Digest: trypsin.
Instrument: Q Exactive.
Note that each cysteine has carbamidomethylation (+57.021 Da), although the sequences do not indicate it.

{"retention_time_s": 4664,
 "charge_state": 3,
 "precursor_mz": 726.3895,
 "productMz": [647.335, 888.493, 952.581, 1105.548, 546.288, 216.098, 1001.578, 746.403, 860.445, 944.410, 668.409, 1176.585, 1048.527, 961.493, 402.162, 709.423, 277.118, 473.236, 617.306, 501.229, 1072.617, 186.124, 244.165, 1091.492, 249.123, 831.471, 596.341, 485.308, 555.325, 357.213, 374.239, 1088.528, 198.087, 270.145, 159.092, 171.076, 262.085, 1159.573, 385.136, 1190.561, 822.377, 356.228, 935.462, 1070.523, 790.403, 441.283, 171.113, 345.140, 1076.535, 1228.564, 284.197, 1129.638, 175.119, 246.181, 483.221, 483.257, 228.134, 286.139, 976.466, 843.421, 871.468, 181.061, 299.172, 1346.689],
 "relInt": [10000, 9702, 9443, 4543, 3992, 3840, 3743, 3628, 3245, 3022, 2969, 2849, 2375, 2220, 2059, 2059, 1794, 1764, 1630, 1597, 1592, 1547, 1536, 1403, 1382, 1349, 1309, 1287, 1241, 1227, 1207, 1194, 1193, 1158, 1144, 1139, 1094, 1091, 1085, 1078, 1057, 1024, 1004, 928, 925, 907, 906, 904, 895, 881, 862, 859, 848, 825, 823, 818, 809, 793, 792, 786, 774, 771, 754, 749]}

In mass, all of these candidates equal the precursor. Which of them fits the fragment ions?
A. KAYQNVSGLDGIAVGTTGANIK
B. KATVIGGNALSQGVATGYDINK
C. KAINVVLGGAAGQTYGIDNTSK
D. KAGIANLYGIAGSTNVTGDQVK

The peptide is KAGIANLYGIAGSTNVTGDQVK (D).

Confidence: near certain, 99%
Assignments:
GI internal	171.113
TN-18 internal	198.087
TN internal	216.098
NL internal	228.134
y_2	246.181
IAN internal	299.172
y_3-18	356.228
y_3-17	357.213
y_3	374.239
TGDQ internal	402.162
b_5	441.283
y_5	546.288
b_6	555.325
y_6	647.335
b_7	668.409
y_7	746.403
b_8	831.471
y_8-17	843.421
y_8	860.445
b_9-17	871.468
b_9	888.493
y_9	961.493
b_10	1001.578
y_10	1048.527
b_11	1072.617
y_11-17	1088.528
y_11	1105.548
b_12	1129.638
y_12	1176.585
y_14	1346.689